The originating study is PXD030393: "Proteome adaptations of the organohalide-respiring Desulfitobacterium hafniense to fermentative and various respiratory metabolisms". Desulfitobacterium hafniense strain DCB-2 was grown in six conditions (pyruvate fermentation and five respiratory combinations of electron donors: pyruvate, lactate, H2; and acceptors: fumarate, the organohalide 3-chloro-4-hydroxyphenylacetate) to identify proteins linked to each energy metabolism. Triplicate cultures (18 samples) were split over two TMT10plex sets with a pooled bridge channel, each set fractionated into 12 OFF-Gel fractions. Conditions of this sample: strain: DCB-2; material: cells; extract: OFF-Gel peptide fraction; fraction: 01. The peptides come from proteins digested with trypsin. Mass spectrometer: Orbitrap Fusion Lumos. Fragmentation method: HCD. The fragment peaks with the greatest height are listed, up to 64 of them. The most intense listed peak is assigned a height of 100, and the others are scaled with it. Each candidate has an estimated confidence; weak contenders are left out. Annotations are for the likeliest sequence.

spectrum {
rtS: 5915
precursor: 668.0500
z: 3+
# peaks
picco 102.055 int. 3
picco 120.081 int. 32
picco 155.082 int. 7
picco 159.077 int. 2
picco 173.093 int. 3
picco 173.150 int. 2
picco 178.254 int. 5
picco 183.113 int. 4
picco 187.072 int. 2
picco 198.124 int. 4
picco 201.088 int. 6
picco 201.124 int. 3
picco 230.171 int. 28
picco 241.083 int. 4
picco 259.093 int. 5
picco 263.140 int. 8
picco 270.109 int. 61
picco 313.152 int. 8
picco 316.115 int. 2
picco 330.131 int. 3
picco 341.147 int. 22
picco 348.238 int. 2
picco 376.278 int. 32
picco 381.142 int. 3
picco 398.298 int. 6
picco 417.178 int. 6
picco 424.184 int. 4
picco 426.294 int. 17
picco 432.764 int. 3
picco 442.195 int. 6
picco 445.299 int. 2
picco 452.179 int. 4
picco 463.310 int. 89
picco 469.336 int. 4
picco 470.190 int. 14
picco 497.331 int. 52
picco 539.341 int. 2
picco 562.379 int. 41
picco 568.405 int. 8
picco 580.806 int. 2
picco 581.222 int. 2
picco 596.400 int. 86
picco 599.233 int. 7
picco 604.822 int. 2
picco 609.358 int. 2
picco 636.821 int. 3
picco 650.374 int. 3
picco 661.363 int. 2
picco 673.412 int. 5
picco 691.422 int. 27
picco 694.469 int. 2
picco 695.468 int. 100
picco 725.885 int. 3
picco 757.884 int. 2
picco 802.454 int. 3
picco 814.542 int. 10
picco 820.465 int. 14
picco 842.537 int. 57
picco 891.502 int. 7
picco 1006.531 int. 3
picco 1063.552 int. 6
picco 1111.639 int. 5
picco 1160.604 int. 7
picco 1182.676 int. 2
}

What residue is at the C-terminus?
Lysine, symbol K.

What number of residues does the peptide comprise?
Length: 15 residues.

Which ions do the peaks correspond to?
376.278 -> y1, 463.310 -> y2, 562.379 -> y3, 691.422 -> y4, 820.465 -> y5, 891.502 -> y6, 1006.531 -> y7, 1063.552 -> y8, 1160.604 -> y9, 580.806 -> y9++, 426.294 -> b2, 497.331 -> b3, 596.400 -> b4, 695.468 -> b5, 842.537 -> b6, 1111.639 -> b9, 1182.676 -> b10, 445.299 -> y2-H2O, 673.412 -> y4-H2O, 802.454 -> y5-H2O, 398.298 -> a2, 469.336 -> a3, 568.405 -> a4, 814.542 -> a6, 155.082 -> int. PG, 159.077 -> int. DA-CO, 173.093 -> int. AE-CO, 187.072 -> int. DA, 201.088 -> int. AE, 241.083 -> int. EE-H2O, 259.093 -> int. EE, 270.109 -> int. PGD, 316.115 -> int. DAE, 330.131 -> int. AEE, 341.147 -> int. PGDA, 417.178 -> int. FPGD, 470.190 -> int. PGDAE, 599.233 -> int. PGDAEE, 102.055 -> immonium E, 120.081 -> immonium F, 230.171 -> tag ion

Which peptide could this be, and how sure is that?
(tmt)-PVAVVFPGDAEEVSK(tmt) - 0.99

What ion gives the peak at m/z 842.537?
The signal at m/z 842.537 corresponds to b6, namely the first 6 residues (PVAVVF), charge 1+.

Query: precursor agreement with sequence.
The theoretical m/z is 668.0469, which gives an error of +4.7 ppm.

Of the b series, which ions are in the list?
b2, b3, b4, b5, b6, b9 and b10.

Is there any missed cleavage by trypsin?
Count: 0.